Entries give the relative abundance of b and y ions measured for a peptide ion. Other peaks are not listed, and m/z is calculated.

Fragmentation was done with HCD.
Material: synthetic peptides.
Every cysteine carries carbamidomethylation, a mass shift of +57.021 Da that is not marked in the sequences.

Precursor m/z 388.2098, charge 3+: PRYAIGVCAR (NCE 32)
(175.119) 24.0 <y1>
(203.597) 4.0 <y3++>
(209.116) 6.0 <b3++>
(244.634) 8.0 <b4++>
(246.156) 15.0 <y2>
(253.131) 3.0 <y4++>
(254.161) 25.0 <b2>
(406.187) 89.0 <y3>
(417.224) 18.0 <b3>
(488.262) 81.0 <b4>
(505.255) 17.0 <y4>
(533.285) 2.0 <y9++>
(562.277) 100.0 <y5>
(601.346) 6.0 <b5>
(658.367) 46.0 <b6>
(675.361) 4.0 <y6>
(757.436) 2.0 <b7>

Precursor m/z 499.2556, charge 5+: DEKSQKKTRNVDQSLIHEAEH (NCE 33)
(156.077) 100.0 <y1>
(245.077) 15.5 <b2>
(285.119) 9.5 <y2>
(311.633) 91.7 <y5++>
(356.156) 28.6 <y3>
(367.872) 1.2 <b9+++>
(368.175) 15.5 <y6++>
(373.172) 2.4 <b3>
(422.730) 3.6 <b7++>
(424.717) 3.6 <y7++>
(438.909) 4.8 <b11+++>
(460.204) 3.6 <b4>
(473.254) 31.0 <b8++>
(477.251) 25.0 <b12+++>
(485.199) 45.2 <y4>
(516.590) 2.4 <y13+++>
(519.938) 15.5 <b13+++>
(532.262) 6.0 <y9++>
(548.948) 29.8 <b14+++>
(550.273) 23.8 <y14+++>
(586.643) 7.1 <b15+++>
(588.262) 3.6 <b5>
(589.775) 4.8 <y10++>
(592.971) 21.4 <y15+++>
(622.258) 47.6 <y5>
(624.338) 1.2 <b16+++>
(635.669) 7.1 <y16+++>
(657.860) 4.8 <b11++>
(670.024) 1.2 <b17+++>
(678.356) 1.2 <y17+++>
(707.366) 9.5 <y18+++>
(715.373) 7.1 <b12++>
(716.357) 3.6 <b6>
(735.342) 10.7 <y6>
(736.717) 1.2 <b19+++>
(779.403) 6.0 <b13++>
(822.919) 17.9 <b14++>
(824.906) 1.2 <y14++>
(848.426) 1.2 <y7>
(879.461) 15.5 <b15++>
(936.003) 2.4 <b16++>

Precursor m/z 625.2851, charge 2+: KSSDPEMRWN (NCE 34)
(133.061) 18.7 <y1>
(216.134) 6.2 <b2>
(319.140) 1.6 <y2>
(416.692) 4.7 <y6++>
(418.193) 31.2 <b4>
(466.219) 3.1 <b8++>
(475.241) 3.1 <y3>
(515.246) 1.6 <b5>
(559.258) 3.1 <b9++>
(606.282) 15.6 <y4>
(735.324) 3.1 <y5>
(832.377) 100.0 <y6>
(947.404) 4.7 <y7>
(1034.436) 14.1 <y8>
(1121.468) 23.4 <y9>

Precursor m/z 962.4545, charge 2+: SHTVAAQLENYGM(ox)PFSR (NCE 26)
(175.119) 11.5 <y1>
(225.098) 100.0 <b2>
(262.151) 15.4 <y2>
(326.146) 53.9 <b3>
(425.214) 19.2 <b4>
(496.251) 42.3 <b5>
(506.272) 88.5 <y4>
(567.289) 53.9 <b6>
(695.347) 34.6 <b7>
(710.329) 38.5 <y6>
(808.431) 42.3 <b8>
(873.392) 15.4 <y7>
(937.474) 30.8 <b9>
(987.435) 42.3 <y8>
(1116.478) 61.5 <y9>
(1229.562) 42.3 <y10>
(1357.620) 15.4 <y11>
(1428.658) 38.5 <y12>
(1499.695) 34.6 <y13>

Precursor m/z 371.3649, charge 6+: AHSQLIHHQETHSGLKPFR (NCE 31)
(175.119) 27.0 <y1>
(209.103) 53.0 <b2>
(210.124) 25.0 <y3++>
(274.171) 3.0 <y4++>
(296.135) 13.0 <b3>
(322.187) 27.0 <y2>
(348.198) 1.0 <y9+++>
(359.224) 6.0 <y6++>
(402.740) 12.0 <y7++>
(419.240) 100.0 <y3>
(424.194) 12.0 <b4>
(471.269) 7.0 <y8++>
(479.585) 10.0 <y12+++>
(521.793) 3.0 <y9++>
(525.271) 4.0 <y13+++>
(537.278) 5.0 <b5>
(547.335) 13.0 <y4>
(586.315) 3.0 <y10++>
(650.344) 4.0 <y11++>
(660.419) 3.0 <y5>
(717.441) 8.0 <y6>
(718.873) 5.0 <y12++>
(804.473) 12.0 <y7>
(941.532) 1.0 <y8>

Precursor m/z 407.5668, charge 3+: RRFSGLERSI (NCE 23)
(132.102) 48.3 <y1>
(157.108) 18.0 <b2++>
(219.134) 19.1 <y2>
(230.643) 9.0 <b3++>
(274.159) 10.1 <b4++>
(302.669) 13.5 <b5++>
(309.184) 11.2 <y5++>
(359.211) 13.5 <b6++>
(375.235) 31.5 <y3>
(423.733) 59.6 <b7++>
(501.783) 6.7 <b8++>
(504.278) 100.0 <y4>
(532.796) 6.7 <y9++>
(545.299) 14.6 <b9++>
(617.362) 24.7 <y5>
(674.383) 28.1 <y6>
(761.415) 12.4 <y7>
(908.484) 6.7 <y8>

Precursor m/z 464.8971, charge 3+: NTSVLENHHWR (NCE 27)
(175.119) 7.0 <y1>
(216.098) 22.0 <b2>
(249.632) 3.0 <y3++>
(318.162) 4.0 <y4++>
(361.198) 15.0 <y2>
(375.183) 11.0 <y5++>
(439.704) 17.0 <y6++>
(496.246) 76.0 <y7++>
(498.257) 20.0 <y3>
(545.781) 46.0 <y8++>
(589.297) 100.0 <y9++>
(635.316) 8.0 <y4>
(639.821) 15.0 <y10++>
(749.359) 9.0 <y5>
(878.402) 9.0 <y6>
(991.486) 7.0 <y7>

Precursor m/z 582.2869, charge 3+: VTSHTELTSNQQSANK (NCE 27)
(147.113) 21.0 <y1>
(201.123) 19.0 <b2>
(261.156) 35.0 <y2>
(274.145) 4.0 <y5++>
(328.156) 11.0 <b6++>
(332.193) 21.0 <y3>
(338.175) 13.0 <y6++>
(384.698) 15.0 <b7++>
(395.196) 22.0 <y7++>
(419.225) 100.0 <y4>
(425.214) 7.0 <b4>
(435.222) 22.0 <b8++>
(438.712) 21.0 <y8++>
(478.738) 5.0 <b9++>
(489.236) 18.0 <y9++>
(526.262) 11.0 <b5>
(535.759) 26.0 <b10++>
(547.283) 86.0 <y5>
(599.789) 37.0 <b11++>
(655.305) 69.0 <b6>
(663.818) 14.0 <b12++>
(675.342) 62.0 <y6>
(707.334) 5.0 <b13++>
(729.353) 4.0 <y13++>
(768.389) 92.0 <b7>
(772.869) 12.0 <y14++>
(789.385) 71.0 <y7>
(823.392) 14.0 <y15++>
(869.436) 54.0 <b8>
(876.417) 77.0 <y8>
(956.468) 15.0 <b9>
(977.465) 17.0 <y9>
(1070.511) 15.0 <b10>
(1198.570) 10.0 <b11>

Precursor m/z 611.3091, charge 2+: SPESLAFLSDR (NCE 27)
(175.119) 10.0 <y1>
(185.092) 28.0 <b2>
(290.146) 4.0 <y2>
(314.135) 29.0 <b3>
(377.178) 21.0 <y3>
(401.167) 20.0 <b4>
(490.262) 26.0 <y4>
(514.251) 12.0 <b5>
(519.267) 1.0 <y9++>
(567.793) 49.0 <y10++>
(585.288) 15.0 <b6>
(637.330) 59.0 <y5>
(708.367) 100.0 <y6>
(732.356) 4.0 <b7>
(821.452) 34.0 <y7>
(845.440) 3.0 <b8>
(908.484) 60.0 <y8>
(1037.526) 34.0 <y9>
(1047.499) 1.0 <b10>

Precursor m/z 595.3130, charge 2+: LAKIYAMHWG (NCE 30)
(185.128) 19.0 <b2>
(262.119) 43.0 <y2>
(313.223) 32.0 <b3>
(399.178) 59.0 <y3>
(426.307) 66.0 <b4>
(464.757) 27.0 <b8++>
(530.218) 17.0 <y4>
(538.771) 31.0 <y9++>
(557.797) 10.0 <b9++>
(601.255) 30.0 <y5>
(660.408) 6.0 <b6>
(764.318) 100.0 <y6>
(791.448) 21.0 <b7>
(877.403) 70.0 <y7>
(928.507) 30.0 <b8>
(1005.497) 20.0 <y8>
(1076.535) 8.0 <y9>

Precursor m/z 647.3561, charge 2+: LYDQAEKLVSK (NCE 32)
(147.113) 50.0 <y1>
(234.145) 85.7 <y2>
(277.155) 40.5 <b2>
(333.213) 21.4 <y3>
(392.182) 26.2 <b3>
(446.297) 23.8 <y4>
(451.769) 9.5 <y8++>
(509.282) 50.0 <y9++>
(520.240) 7.1 <b4>
(574.392) 26.2 <y5>
(590.814) 59.5 <y10++>
(703.435) 35.7 <y6>
(720.320) 4.8 <b6>
(774.472) 69.0 <y7>
(848.415) 26.2 <b7>
(902.531) 21.4 <y8>
(961.499) 21.4 <b8>
(1017.557) 100.0 <y9>
(1060.567) 14.3 <b9>
(1180.621) 16.7 <y10>

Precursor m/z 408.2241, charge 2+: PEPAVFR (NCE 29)
(175.119) 6.0 <y1>
(227.103) 22.0 <b2>
(295.176) 22.0 <y5++>
(322.187) 4.0 <y2>
(421.256) 7.0 <y3>
(492.293) 12.0 <y4>
(589.346) 100.0 <y5>
(718.388) 8.0 <y6>

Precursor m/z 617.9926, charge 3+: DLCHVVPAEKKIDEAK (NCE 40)
(147.113) 92.0 <y1>
(218.150) 85.0 <y2>
(229.118) 35.0 <b2>
(347.193) 24.0 <y3>
(389.149) 26.0 <b3>
(416.250) 7.0 <y7++>
(462.219) 37.0 <y4>
(516.290) 7.0 <y9++>
(526.208) 100.0 <b4>
(564.817) 32.0 <y10++>
(575.304) 52.0 <y5>
(614.351) 12.0 <y11++>
(625.276) 95.0 <b5>
(703.398) 49.0 <y6>
(724.345) 52.0 <b6>
(831.493) 14.0 <y7>
(960.536) 7.0 <y8>
(1021.477) 4.0 <b9>
(1031.573) 7.0 <y9>
(1128.626) 23.0 <y10>
(1227.694) 6.0 <y11>

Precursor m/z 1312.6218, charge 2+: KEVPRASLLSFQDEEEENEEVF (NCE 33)
(166.086) 25.5 <y1>
(258.145) 18.2 <b2>
(265.155) 23.6 <y2>
(357.213) 70.9 <b3>
(394.197) 3.6 <y3>
(610.367) 21.8 <b5>
(678.885) 9.1 <b12++>
(681.404) 16.4 <b6>
(736.399) 25.5 <b13++>
(766.325) 5.5 <y6>
(768.436) 23.6 <b7>
(800.920) 25.5 <b14++>
(865.441) 36.4 <b15++>
(881.520) 47.3 <b8>
(929.963) 47.3 <b16++>
(994.604) 85.4 <b9>
(1051.505) 56.3 <b18++>
(1081.636) 25.5 <b10>
(1116.027) 80.0 <b19++>
(1180.548) 100.0 <b20++>
(1228.705) 43.6 <b11>
(1230.082) 63.6 <b21++>
(1356.763) 27.3 <b12>
(1471.790) 21.8 <b13>